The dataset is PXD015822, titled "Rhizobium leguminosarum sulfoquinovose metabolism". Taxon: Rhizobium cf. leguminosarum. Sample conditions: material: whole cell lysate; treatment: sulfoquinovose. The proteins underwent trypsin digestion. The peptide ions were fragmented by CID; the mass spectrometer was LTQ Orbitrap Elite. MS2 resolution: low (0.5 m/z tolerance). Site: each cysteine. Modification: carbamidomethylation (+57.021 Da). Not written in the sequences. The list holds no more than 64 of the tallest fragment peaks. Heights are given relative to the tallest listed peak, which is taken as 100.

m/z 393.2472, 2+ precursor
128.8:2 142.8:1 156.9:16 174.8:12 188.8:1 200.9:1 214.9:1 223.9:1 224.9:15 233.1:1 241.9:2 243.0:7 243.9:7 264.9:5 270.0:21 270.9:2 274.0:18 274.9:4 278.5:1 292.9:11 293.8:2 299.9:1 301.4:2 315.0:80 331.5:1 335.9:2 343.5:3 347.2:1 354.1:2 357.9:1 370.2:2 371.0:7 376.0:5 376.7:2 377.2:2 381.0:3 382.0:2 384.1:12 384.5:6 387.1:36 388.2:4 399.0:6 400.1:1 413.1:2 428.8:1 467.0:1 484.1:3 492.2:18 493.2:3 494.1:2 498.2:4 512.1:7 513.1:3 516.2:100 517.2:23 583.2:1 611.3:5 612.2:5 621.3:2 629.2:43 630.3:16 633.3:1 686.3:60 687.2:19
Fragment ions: b2 = 156.9, y1 = 174.8, b3 = 270.0, y2 = 274.0, y5^2 = 315.0, y6^2 = 343.5, a4 = 371.0, b4-H2O = 381.0, p-H2O^2 = 384.1, y3 = 387.1, y3 isotope = 388.2, b4 = 399.0, b4 isotope = 400.1, a5 = 484.1, y4-H2O = 498.2, b5 = 512.1, b5 isotope = 513.1, y4 = 516.2, y4 isotope = 517.2, y5 = 629.2, y5 isotope = 630.3, y6 = 686.3, y6 isotope = 687.2
Peptide call: VGIEIVR, probability 99%
Formula: C35H64N10O10
Monoisotopic mass: 784.4807 Da
Explained intensity: 79%
Bond coverage: 6 of 6